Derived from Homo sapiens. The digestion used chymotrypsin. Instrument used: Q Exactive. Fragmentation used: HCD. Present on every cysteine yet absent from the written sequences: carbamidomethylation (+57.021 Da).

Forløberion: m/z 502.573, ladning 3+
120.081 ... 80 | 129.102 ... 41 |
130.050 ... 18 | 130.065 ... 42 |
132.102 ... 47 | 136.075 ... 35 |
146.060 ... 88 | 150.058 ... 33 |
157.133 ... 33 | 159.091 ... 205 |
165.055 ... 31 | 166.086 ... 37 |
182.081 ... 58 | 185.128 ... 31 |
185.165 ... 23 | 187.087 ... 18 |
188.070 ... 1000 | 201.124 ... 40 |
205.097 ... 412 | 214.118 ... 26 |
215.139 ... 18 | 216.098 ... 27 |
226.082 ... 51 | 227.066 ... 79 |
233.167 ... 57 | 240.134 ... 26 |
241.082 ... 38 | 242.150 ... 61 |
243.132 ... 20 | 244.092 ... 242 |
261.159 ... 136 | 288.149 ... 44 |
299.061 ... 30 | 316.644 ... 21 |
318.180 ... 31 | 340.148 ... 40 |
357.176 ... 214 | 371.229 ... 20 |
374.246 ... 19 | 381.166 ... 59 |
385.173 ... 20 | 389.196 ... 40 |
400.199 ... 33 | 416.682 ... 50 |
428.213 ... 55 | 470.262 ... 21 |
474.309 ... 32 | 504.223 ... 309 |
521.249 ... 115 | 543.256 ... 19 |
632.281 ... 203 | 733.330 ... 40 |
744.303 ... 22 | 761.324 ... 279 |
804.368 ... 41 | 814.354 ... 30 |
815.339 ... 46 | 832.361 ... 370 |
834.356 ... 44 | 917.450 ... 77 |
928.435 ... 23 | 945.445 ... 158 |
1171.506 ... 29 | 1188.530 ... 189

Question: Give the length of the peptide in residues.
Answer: Length: 12 residues.

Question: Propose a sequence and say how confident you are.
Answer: RMTDQEAIQDLW, 99%

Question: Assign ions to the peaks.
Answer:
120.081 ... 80 ? | 129.102 ... 41 ? |
130.050 ... 18 ? | 130.065 ... 42 ? |
132.102 ... 47 ? | 136.075 ... 35 ? |
146.060 ... 88 ? | 150.058 ... 33 ? |
157.133 ... 33 internal AI-CO | 159.091 ... 205 imm. W |
165.055 ... 31 ? | 166.086 ... 37 ? |
182.081 ... 58 ? | 185.128 ... 31 internal AI |
185.165 ... 23 ? | 187.087 ... 18 y1-H2O |
188.070 ... 1000 ? | 201.124 ... 40 ? |
205.097 ... 412 y1 | 214.118 ... 26 ? |
215.139 ... 18 ? | 216.098 ... 27 internal DQ-CO |
226.082 ... 51 ? | 227.066 ... 79 ? |
233.167 ... 57 ? | 240.134 ... 26 ? |
241.082 ... 38 ? | 242.150 ... 61 internal IQ |
243.132 ... 20 ? | 244.092 ... 242 internal DQ |
261.159 ... 136 ? | 288.149 ... 44 b2 |
299.061 ... 30 ? | 316.644 ... 21 b5^2+ |
318.180 ... 31 y2 | 340.148 ... 40 ? |
357.176 ... 214 internal IQD | 371.229 ... 20 ? |
374.246 ... 19 ? | 381.166 ... 59 b6^2+ |
385.173 ... 20 ? | 389.196 ... 40 b3 |
400.199 ... 33 ? | 416.682 ... 50 b7^2+ |
428.213 ... 55 internal AIQD | 470.262 ... 21 internal IQDL |
474.309 ... 32 ? | 504.223 ... 309 b4 |
521.249 ... 115 ? | 543.256 ... 19 y4-H2O |
632.281 ... 203 b5 | 733.330 ... 40 a6 |
744.303 ... 22 b6-NH3 | 761.324 ... 279 b6 |
804.368 ... 41 a7 | 814.354 ... 30 b7-H2O |
815.339 ... 46 b7-NH3 | 832.361 ... 370 b7 |
834.356 ... 44 ? | 917.450 ... 77 a8 |
928.435 ... 23 ? | 945.445 ... 158 b8 |
1171.506 ... 29 b10-NH3 | 1188.530 ... 189 b10